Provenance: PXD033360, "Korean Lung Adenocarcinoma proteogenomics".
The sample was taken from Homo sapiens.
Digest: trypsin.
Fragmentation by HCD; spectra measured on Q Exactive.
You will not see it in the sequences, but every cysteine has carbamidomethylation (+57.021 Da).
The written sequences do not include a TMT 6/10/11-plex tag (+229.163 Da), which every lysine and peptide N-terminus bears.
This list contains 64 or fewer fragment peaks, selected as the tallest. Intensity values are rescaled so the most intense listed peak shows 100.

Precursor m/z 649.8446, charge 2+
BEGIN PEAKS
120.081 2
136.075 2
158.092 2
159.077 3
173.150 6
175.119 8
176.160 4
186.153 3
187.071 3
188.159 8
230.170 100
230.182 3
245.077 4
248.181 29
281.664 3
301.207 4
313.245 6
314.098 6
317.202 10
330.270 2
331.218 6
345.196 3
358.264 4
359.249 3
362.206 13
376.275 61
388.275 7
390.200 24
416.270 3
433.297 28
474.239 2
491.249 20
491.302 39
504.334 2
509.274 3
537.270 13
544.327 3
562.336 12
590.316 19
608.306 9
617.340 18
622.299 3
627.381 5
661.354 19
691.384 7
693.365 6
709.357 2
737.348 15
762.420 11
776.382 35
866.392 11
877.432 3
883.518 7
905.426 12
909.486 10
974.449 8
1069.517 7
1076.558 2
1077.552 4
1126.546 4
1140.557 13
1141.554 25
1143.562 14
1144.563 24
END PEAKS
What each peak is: y1 at 376.28 | y2 at 433.30 | y3 at 562.34 | y4 at 691.38 | y5 at 762.42 | y6 at 909.49 | b1 at 390.20 | b2 at 537.27 | b3 at 608.31 | b4 at 737.35 | b5 at 866.39 | y1-H2O at 358.26 | y1-NH3 at 359.25 | y2-NH3 at 416.27 | y3-H2O at 544.33 | a1 at 362.21 | a2 at 509.27 | a4 at 709.36 | immonium F at 120.08 | cleaved tag at 230.17
Peptide candidates: {"CFAEEGK": "confident"}
PTMs: only the fixed ones; Formula: C51[13C]8H93N11[15N]2O17S; Monoisotopic mass: 1297.6742 Da; Explained intensity: 45%; Backbone bonds with an ion: 6 of 6; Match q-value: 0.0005; Organism: Homo sapiens; Neutral mass: 1297.675 Da; Order not shown by the fragments: none